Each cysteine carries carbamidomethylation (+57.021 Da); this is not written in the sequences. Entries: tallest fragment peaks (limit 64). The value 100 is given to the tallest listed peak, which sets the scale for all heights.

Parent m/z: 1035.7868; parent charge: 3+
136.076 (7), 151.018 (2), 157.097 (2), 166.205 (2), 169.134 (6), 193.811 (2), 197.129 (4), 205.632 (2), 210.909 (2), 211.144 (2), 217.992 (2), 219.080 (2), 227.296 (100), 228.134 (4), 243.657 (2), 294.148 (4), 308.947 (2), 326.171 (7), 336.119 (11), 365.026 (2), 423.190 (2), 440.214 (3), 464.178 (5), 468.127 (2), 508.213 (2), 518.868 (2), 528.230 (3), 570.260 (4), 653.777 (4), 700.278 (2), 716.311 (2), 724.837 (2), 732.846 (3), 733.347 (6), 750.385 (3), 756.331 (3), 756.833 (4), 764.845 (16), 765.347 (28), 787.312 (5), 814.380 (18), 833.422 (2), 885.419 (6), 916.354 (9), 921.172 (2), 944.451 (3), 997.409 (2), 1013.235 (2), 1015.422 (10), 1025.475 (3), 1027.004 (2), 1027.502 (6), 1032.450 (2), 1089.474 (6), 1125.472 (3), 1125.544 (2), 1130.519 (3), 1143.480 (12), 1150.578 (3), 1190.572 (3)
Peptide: SPVDESGDEVQYGDVPVENGM(ox)APFFEM(ox)K [near certain]
Modified residues: oxidation on M21 and oxidation on M27
Calculated mass: 3104.3267 Da
Share of listed intensity explained: 51%
Bonds covered: 14 of 27
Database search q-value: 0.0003
Source protein: Palladin (PALLD, Q8WX93)
Protein positions: 979-1006
Organism: Homo sapiens
Measured neutral mass: 3104.339 Da
Fragment matches: imm(Y) at 136.08, a2 at 157.10, y2 at 294.15, internal PVE at 326.17, internal YGD at 336.12, y3 at 423.19, internal PVEN at 440.21, internal QYGD at 464.18, y8-NH3^2 at 508.21, b5 at 528.23, y4 at 570.26, y12^2 at 716.31, y13-CH4SO^2 at 732.85, y6-CH4SO at 750.39, y13-NH3^2 at 756.33, y13-NH3^2 13C at 756.83, y13^2 at 764.85, y13^2 13C at 765.35, b8 at 787.31, y6 at 814.38, y7 at 885.42, b9 at 916.35, b10-H2O at 997.41, b10 at 1015.42, y9-CH4SO at 1025.48, y8 at 1032.45, y9 at 1089.47, b11-H2O at 1125.47, b11 at 1143.48

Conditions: Origin (species): Homo sapiens. Protease: trypsin. Acquisition details: instrument Orbitrap Exploris 480, fragmentation HCD.